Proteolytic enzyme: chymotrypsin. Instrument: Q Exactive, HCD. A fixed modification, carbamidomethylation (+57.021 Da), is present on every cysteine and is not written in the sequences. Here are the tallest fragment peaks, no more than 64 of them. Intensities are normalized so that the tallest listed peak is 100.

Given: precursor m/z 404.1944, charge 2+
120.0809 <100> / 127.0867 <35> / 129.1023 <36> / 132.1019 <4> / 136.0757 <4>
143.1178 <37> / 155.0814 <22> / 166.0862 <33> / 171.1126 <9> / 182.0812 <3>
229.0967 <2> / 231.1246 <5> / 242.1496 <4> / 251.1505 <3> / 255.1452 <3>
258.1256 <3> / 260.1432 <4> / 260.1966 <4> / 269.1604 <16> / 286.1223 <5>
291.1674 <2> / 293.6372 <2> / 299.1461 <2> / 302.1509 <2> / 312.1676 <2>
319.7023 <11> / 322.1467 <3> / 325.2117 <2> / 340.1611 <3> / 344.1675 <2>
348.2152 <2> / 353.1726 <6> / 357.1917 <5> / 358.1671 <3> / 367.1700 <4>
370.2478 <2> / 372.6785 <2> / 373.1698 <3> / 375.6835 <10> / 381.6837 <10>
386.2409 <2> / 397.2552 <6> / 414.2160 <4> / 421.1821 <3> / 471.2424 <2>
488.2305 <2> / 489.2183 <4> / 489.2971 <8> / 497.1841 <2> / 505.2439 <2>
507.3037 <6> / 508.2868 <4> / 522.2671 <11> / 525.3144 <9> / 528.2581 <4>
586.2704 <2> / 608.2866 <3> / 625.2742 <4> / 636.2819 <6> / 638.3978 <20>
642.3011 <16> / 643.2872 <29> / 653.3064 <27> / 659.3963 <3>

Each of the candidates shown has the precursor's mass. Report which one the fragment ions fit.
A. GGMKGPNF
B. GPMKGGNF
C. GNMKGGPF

B
Match counts for b and y ions: 4 for A, 10 for B and 4 for C.

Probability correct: 0.99
Labelled peaks: 120.0809 (imm(F)) | 127.0867 (a2) | 155.0814 (b2) | 166.0862 (y1) | 258.1256 (a3) | 260.1432 (int(MK)) | 286.1223 (b3) | 367.1700 (y7-NH3++) | 375.6835 (y7++) | 414.2160 (b4) | 471.2424 (b5) | 505.2439 (y5-NH3) | 522.2671 (y5) | 528.2581 (b6) | 625.2742 (b7-NH3) | 636.2819 (y6-NH3) | 642.3011 (b7) | 653.3064 (y6)